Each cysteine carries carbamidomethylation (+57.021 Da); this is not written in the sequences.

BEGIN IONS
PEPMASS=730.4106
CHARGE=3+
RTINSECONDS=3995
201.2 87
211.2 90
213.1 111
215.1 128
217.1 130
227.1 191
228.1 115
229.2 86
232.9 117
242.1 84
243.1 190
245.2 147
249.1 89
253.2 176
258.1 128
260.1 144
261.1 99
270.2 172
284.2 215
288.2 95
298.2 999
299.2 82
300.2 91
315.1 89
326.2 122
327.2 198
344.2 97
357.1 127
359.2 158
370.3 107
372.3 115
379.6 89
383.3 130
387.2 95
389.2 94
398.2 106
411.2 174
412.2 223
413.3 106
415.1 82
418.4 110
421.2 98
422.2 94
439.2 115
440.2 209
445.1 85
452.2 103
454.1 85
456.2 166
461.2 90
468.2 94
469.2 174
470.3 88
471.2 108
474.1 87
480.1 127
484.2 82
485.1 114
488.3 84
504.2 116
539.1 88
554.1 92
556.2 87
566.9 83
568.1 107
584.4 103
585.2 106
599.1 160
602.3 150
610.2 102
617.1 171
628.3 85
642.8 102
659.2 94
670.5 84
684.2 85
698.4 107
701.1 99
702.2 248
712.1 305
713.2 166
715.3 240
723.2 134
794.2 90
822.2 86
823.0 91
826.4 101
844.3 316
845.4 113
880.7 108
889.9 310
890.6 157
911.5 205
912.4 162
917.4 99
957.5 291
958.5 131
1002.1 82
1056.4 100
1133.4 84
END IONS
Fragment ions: none made
Ranking: no reliable match
Precursor neutral mass: 2188.210 Da

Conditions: Sample source (organism): Bacillus subtilis subsp. subtilis NCIB 3610 = ATCC 6051 = DSM 10. Recorded for this sample: strain: NCIB 3610; material: pellicle biofilm cells; time: 28 h. Digestion was done with trypsin. Which fragmentation method? HCD. Fragment m/z values are accurate only to about 0.5.